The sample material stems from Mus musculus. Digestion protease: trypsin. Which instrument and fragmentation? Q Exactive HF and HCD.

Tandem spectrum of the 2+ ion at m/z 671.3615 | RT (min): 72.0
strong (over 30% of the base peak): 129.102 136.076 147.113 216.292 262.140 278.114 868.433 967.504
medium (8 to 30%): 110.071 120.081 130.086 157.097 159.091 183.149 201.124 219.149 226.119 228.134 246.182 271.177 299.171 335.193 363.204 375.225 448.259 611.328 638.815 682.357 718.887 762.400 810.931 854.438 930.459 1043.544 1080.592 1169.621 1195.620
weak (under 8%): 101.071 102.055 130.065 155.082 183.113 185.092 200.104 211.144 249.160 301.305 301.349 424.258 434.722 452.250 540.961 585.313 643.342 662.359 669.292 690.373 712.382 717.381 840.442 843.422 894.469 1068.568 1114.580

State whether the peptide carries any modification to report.
Negative.

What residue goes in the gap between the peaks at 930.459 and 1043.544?
They sit 113.085 apart, and that matches leucine or isoleucine (L/I) (residue mass 113.084).

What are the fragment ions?
y1+: 147.113
y3+: 335.193
y6+: 712.382
y7+: 843.422
y8+: 930.459
y9+: 1043.544
y10+: 1114.580
b2+: 157.097
b3+: 228.134
b4+: 299.171
y1-NH3+: 130.086
a2+: 129.102
a4+: 271.177
int(GAA): 200.104
immonium Y: 136.076

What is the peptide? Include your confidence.
1. VGAAISMTYITSK (very likely)

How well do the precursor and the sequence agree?
Error +5.6 ppm vs. calculated m/z 671.3578.